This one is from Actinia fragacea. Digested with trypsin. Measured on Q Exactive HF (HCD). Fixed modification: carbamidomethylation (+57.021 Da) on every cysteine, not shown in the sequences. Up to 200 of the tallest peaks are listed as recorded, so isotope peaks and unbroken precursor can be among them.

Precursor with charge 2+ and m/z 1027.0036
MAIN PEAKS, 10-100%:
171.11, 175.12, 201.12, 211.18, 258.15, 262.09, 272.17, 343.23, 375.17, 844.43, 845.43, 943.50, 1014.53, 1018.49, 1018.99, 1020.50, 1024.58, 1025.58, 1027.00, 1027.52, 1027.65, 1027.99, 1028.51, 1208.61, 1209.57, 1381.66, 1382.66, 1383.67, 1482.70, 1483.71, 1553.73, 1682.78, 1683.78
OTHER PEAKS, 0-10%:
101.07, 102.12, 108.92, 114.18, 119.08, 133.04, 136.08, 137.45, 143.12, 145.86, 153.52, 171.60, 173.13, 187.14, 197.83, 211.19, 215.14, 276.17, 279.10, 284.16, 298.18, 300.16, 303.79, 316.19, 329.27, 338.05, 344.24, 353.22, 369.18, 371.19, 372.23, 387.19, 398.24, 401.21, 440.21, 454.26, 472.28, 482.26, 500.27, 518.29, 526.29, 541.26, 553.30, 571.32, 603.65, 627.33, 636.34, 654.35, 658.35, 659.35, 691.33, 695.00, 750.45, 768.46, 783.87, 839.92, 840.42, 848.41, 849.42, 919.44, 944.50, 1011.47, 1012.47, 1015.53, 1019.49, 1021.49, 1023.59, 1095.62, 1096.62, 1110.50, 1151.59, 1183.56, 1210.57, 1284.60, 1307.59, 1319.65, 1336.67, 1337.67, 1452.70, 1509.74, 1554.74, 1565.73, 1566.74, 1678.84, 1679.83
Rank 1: TCILNDQGHAVWSGIEPR
Probability correct: 99%
Formula: C88H137N27O28S
Calculated monoisotopic mass: 2051.9847 Da
Error: +3.9 ppm
Cleavages seen: 14 of 17
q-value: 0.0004
From protein: Sushi, von Willebrand factor type A, EGF and pentraxin domain-containing protein 1-like isoform X1 (LOC116286217, A0A6P8GYC5)
Residues: 392-409
Observed mass: 2051.993 Da
Residues whose order the peaks leave open: T1-C2, N5-D6, G14-I15
Peak labels:
y_1 +R	175.12
y_2 +P	272.17
y_3 +E	401.21
y_5 +GI	571.32
y_6 +S	658.35
y_7 +W	844.43
y_8 +V	943.50
y_9 +A	1014.53
y_10 +H	1151.59
y_11 +G	1208.61
y_12 +Q	1336.67
y_14 +ND	1565.73
y_15 +L	1678.84
y_15++	839.92
b_2 +TC	262.09
b_3 +I	375.17
b_10	1110.50
b_11 +V	1209.57
y_12-NH3	1319.65
prec-NH3++	1018.49
prec++	1027.00
int(SGI)	258.15
int(GIE)	300.16
int(SGIE)	387.19
imm(Q)	101.07
imm(C(cam))	133.04
y_6 13C	659.35
y_15++ 13C	840.42
y_7 13C	845.43
y_8 13C	944.50
y_9 13C	1015.53
prec-NH3++ 13C	1018.99
prec-NH3++ 13C2	1019.49
b_11 13C	1210.57
y_12 13C	1337.67
y_14 13C	1566.74
y_15 13C	1679.83